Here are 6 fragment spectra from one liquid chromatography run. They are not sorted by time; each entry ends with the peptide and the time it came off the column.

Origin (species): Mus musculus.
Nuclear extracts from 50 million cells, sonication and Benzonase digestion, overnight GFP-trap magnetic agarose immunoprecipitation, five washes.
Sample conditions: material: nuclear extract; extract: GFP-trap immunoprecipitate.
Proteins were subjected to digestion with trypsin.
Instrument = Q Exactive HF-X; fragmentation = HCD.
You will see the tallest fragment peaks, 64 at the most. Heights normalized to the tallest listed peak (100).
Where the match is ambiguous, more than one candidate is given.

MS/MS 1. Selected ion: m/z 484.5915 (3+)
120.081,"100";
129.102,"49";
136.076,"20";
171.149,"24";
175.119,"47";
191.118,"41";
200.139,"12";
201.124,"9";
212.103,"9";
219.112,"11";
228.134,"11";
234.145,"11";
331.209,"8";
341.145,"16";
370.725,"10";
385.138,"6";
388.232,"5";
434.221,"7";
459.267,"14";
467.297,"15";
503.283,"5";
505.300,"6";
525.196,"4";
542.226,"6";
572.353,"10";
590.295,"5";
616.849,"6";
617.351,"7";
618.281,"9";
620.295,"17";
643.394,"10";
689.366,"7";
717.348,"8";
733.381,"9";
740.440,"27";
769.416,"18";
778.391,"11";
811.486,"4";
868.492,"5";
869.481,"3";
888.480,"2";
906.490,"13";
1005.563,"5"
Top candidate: SNPNEVAPALQGVR
Reliability: 0.99
Peak identities:
ion	m/z
y(1)	175.119
y(7)	740.440
int(PNE)	341.145
y(4)	459.267
y(7)++	370.725
y(5)	572.353
y(6)	643.394
y(3)	331.209
y(12)-H2O++ isotope	617.351
y(12)-H2O++	616.849
b(5)	542.226
b(5)-NH3	525.196
y(8)	811.486
Likely interfering peptide: AFNLVKDSATGLSK, charge 3, m/z 484.27; its peaks: b(2) 219.112, y(2) 234.145, y(5) 505.300, y(8) 778.391, y(9) 906.490, y(10) 1005.563
Recorded at 47.3 min

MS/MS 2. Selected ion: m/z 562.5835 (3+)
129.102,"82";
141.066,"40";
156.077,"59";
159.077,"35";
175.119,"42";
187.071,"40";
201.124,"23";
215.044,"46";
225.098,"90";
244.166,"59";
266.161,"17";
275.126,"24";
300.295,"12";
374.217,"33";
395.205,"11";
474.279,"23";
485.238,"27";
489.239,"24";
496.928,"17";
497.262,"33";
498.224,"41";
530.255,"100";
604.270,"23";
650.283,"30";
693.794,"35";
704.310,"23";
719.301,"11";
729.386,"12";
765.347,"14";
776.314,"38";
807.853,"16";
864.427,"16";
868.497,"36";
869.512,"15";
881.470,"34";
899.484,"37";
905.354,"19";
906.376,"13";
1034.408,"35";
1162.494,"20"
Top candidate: ADLSHKEEGDDDQAR
Reliability: 0.99
Peak identities:
ion	m/z
y(1)	175.119
b(2)	187.071
y(7)	776.314
y(12)++	693.794
a(2)	159.077
y(9)	1034.408
y(3)	374.217
y(11)++	650.283
y(4)	489.239
y(5)	604.270
y(10)	1162.494
y(8)	905.354
y(14)++	807.853
y(6)	719.301
int(HKE)	395.205
Recorded at 17.9 min

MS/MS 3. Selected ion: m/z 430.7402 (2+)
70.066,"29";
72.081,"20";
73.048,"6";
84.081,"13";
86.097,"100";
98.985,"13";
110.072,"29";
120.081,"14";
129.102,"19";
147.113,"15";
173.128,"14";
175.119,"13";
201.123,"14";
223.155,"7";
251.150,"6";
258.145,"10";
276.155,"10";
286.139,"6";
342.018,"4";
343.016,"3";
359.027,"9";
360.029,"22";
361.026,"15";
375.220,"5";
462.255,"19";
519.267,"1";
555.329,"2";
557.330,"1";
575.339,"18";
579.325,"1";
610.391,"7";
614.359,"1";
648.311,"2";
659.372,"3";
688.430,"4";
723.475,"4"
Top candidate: GDIISVEK
Reliability: 0.99
Peak identities:
ion	m/z
imm(L/I)	86.097
imm(V)	72.081
y(4)	462.255
y(1)-H2O	129.102
y(5)	575.339
y(1)	147.113
int(IS-CO)	173.128
int(IS)	201.123
imm(K-NH3)	84.081
a(3)	258.145
y(2)	276.155
b(3)	286.139
y(3)	375.220
y(6)	688.430
y(5)-H2O	557.330
Recorded at 38.4 min

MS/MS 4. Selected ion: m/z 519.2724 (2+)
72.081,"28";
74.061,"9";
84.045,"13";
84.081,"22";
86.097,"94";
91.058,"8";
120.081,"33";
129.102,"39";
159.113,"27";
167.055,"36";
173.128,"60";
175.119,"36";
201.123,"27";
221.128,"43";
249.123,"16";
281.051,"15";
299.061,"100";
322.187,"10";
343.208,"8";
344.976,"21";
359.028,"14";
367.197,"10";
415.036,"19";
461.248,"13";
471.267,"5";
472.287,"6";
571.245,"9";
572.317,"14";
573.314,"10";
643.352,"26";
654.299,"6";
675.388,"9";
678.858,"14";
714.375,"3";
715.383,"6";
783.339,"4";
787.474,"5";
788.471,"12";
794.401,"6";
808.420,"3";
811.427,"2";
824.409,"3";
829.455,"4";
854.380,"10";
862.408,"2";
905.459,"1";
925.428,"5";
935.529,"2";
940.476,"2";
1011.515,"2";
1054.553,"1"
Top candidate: [Gln->pyro-Glu]-QPSVATQAPR
Reliability: 0.98
Peak identities:
ion	m/z
y(1)	175.119
imm(V)	72.081
y(6)	643.352
y(5)	572.317
a(1)	84.045
imm(T)	74.061
y(3)	343.208
y(4)	471.267
y(8)	829.455
Recorded at 42.6 min

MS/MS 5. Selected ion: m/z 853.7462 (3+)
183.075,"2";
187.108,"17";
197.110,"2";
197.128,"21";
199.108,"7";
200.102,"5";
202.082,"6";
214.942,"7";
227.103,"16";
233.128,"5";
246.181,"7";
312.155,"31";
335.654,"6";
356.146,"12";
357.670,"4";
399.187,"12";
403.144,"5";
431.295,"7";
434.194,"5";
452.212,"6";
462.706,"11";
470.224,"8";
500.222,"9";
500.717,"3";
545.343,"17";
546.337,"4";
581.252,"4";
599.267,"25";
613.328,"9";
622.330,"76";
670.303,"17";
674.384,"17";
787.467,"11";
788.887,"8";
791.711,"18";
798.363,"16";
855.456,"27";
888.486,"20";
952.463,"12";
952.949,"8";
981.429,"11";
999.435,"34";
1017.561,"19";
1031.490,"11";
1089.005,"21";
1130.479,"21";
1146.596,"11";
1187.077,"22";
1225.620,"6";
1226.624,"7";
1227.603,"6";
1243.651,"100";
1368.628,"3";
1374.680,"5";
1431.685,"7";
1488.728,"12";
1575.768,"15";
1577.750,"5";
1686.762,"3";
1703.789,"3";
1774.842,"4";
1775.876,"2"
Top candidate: SVPVDSAEAQSGGMPEETLENGKVK
Reliability: 0.99
Peak identities:
ion	m/z
y(11)	1243.651
y(11)++	622.330
int(PVD)	312.155
int(PVDSAE)	599.267
y(23)++	1187.077
int(VP)	197.128
y(21)++	1089.005
y(9)	1017.561
y(23)+++	791.711
y(6)	674.384
b(2)	187.108
y(5)	545.343
int(PE)	227.103
y(15)	1575.768
int(PVDS)	399.187
int(PEE)	356.146
y(18)++	952.463
y(14)	1488.728
y(7)	787.467
y(10)	1146.596
y(20)++	1031.490
y(11)-H2O++	613.328
int(PVDSA)	470.224
y(2)	246.181
y(11)-NH3	1226.624
int(PE-CO)	199.108
y(4)	431.295
y(24)-H2O++	1227.603
int(SGG)	202.082
int(DSAE)	403.144
y(12)	1374.680
int(AQ)	200.102
y(17)	1774.842
Recorded at 49.2 min

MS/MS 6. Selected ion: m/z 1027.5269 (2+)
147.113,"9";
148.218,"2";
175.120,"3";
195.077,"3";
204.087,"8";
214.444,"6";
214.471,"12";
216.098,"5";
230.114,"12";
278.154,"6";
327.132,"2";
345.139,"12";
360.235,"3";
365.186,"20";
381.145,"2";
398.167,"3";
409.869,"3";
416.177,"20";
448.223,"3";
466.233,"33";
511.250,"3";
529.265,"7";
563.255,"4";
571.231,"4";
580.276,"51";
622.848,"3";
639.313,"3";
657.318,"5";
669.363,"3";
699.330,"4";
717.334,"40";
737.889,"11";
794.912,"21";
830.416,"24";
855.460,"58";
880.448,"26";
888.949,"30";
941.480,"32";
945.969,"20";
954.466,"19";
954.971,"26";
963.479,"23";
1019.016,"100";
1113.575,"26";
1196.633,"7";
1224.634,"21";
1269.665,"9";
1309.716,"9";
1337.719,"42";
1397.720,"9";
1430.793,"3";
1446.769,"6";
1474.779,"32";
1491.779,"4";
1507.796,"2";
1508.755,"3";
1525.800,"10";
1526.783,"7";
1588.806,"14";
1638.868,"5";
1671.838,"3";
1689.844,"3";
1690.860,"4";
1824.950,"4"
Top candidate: TQDALQQRPSVLHNTSMK
Reliability: 0.99
Peak identities:
ion	m/z
parent-NH3++	1019.016
y(15)++	855.460
y(5)	580.276
b(12)	1337.719
y(6)	717.334
y(4)	466.233
b(13)	1474.779
b(8)	941.480
b(16)++	888.949
b(16)-NH3++	880.448
b(17)++ isotope	954.971
y(10)	1113.575
y(7)	830.416
b(14)++	794.912
b(11)	1224.634
b(4)	416.177
b(17)-NH3++	945.969
y(3)	365.186
b(17)++	954.466
b(14)	1588.806
b(3)	345.139
b(2)	230.114
b(13)++	737.889
y(13)	1525.800
y(12)	1397.720
y(1)	147.113
a(12)	1309.716
y(11)	1269.665
b(5)	529.265
a(11)	1196.633
y(2)	278.154
int(NT)	216.098
b(6)	657.318
y(14)	1638.868
y(6)-H2O	699.330
b(15) isotope	1690.860
y(16)	1824.950
y(5)-NH3	563.255
b(15)	1689.844
y(4)-H2O	448.223
y(13)-NH3	1508.755
b(15)-H2O	1671.838
b(5)-H2O	511.250
b(12)++	669.363
b(6)-H2O	639.313
b(4)-H2O	398.167
y(13)-H2O	1507.796
b(3)-H2O	327.132
Recorded at 35.7 min